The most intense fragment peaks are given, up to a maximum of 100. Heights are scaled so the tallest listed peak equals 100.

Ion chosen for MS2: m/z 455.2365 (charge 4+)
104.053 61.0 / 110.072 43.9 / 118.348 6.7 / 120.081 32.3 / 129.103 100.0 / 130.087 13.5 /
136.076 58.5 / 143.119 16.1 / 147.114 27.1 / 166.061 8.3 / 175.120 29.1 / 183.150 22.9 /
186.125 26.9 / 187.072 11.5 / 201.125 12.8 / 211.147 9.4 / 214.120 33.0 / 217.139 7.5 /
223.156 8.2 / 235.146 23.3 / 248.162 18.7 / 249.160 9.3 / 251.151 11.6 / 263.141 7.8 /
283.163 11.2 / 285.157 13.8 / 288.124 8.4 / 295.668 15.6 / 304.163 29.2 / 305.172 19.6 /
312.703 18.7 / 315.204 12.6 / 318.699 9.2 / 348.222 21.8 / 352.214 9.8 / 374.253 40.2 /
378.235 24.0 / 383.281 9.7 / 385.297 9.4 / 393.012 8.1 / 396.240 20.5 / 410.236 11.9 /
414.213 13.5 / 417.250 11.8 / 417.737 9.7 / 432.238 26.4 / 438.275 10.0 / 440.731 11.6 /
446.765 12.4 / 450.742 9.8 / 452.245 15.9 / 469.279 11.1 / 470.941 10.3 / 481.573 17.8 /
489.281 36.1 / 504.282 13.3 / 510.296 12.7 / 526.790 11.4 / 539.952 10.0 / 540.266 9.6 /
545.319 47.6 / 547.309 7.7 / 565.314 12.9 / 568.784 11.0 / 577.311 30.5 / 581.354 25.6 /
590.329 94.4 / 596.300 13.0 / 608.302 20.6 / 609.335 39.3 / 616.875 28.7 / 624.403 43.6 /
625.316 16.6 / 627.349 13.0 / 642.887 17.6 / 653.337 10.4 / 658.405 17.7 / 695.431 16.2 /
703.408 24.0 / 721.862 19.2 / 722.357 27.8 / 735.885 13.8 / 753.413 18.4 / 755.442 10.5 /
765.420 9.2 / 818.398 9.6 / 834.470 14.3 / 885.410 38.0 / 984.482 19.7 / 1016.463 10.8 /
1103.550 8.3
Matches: {"VYIHVADADMLTDARK": "99%"}
Formula: C79H128N22O25S | Theoretical neutral mass: 1816.9142 Da | Error: +1.5 ppm | Share of listed intensity explained: 37% | Protein: Beta-lactamase domain protein (DEACI_2376, A0A8S0W8B6) | Residues: 75-90 | Species: Acididesulfobacillus acetoxydans | Neutral mass: 1816.917 Da
Interpreted peaks: 147.114 is y1; 374.253 is y3; 489.281 is y4; 590.329 is y5; 295.668 is y5++; 703.408 is y6; 352.214 is y6++; 417.737 is y7++; 653.337 is y12++; 721.862 is y13++; 481.573 is y13+++; 263.141 is b2; 984.482 is b9; 129.103 is y1-H2O; 130.087 is y1-NH3; 235.146 is a2; 450.742 is p-H2O++++; 414.213 is internal-YIH; 104.053 is immonium M; 110.072 is immonium H; 136.076 is immonium Y; 722.357 is y13++ iso1

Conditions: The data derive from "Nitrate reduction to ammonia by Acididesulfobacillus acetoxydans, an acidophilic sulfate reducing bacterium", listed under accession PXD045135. The sample comes from Acididesulfobacillus acetoxydans. Sample conditions: strain: DSM 29876; material: cells; medium: anoxic basal medium with glycerol and yeast extract; time: mid-exponential phase; treatment: sulfate as electron acceptor (20 mM sulfate). Proteins were subjected to digestion with trypsin. The mass spectrometer used was Orbitrap Exploris 480, with HCD as the fragmentation method.